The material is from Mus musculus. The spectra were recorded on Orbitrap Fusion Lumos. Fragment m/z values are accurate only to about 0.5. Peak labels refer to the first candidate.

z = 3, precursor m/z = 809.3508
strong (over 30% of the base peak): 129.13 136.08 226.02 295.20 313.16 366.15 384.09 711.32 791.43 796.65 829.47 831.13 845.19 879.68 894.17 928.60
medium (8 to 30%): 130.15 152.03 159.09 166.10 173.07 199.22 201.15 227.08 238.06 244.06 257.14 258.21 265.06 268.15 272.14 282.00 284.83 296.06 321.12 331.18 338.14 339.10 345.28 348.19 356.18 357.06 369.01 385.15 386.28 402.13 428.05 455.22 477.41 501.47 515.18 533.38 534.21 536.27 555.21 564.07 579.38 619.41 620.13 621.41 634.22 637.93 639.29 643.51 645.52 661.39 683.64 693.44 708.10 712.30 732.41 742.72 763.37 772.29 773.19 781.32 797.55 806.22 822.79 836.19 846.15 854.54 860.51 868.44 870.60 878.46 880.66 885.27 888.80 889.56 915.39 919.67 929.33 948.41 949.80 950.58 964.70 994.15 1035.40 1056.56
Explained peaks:
y(15)^2	845.19
y(7)	829.47
y(15)-H3PO4^2 or y(14)^2	796.65
b(2)-H2O	226.02
b(4)-H2O	384.09
b(3)-H2O	313.16
y(17)-H3PO4^2 or y(16)^2	928.60
y(1)-H2O	129.13
b(2)	244.06
y(5)	661.39
y(4)	533.38
b(4)	402.13
b(3)	331.18
y(6)	732.41
y(10)-H3PO4	1056.56
b(7)-H3PO4	639.29
Candidate peptides: {"ENSAAPS[Phospho]PGRPQSAS[Phospho]PAKEEQK": 0.80, "ENSAAPSPGRPQS[Phospho]AS[Phospho]PAKEEQK": 0.15}
The peaks do not settle the modification site.
Neutral mass: 2425.031 Da